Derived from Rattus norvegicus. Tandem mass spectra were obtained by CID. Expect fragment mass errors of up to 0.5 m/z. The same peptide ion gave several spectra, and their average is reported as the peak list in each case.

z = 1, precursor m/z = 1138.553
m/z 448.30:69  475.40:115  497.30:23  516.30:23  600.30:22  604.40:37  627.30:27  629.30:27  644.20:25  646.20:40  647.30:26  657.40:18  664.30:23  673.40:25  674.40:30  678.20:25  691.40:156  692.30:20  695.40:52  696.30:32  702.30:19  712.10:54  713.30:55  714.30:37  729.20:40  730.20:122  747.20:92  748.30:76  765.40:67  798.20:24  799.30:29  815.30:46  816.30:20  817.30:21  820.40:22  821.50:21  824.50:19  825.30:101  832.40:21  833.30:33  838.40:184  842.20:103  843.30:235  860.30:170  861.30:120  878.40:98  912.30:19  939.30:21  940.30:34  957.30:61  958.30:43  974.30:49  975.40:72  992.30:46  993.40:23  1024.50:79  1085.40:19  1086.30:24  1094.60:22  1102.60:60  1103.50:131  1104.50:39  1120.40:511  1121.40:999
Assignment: NWFSETLNK
Estimated probability: 0.99
Share of listed intensity explained: 30%
Backbone bonds with an ion: 4 of 8
Protein: Apolipoprotein C-I (Apoc1, P19939)
Assignments: {"p-H2O+": 1120.40, "y7+": 838.40, "b7-H2O+": 860.30, "y6+": 691.40, "b7-H2O+ 13C": 861.30, "y4+": 475.40, "b7+": 878.40, "b6-H2O+": 747.20, "y6+ 13C": 692.30}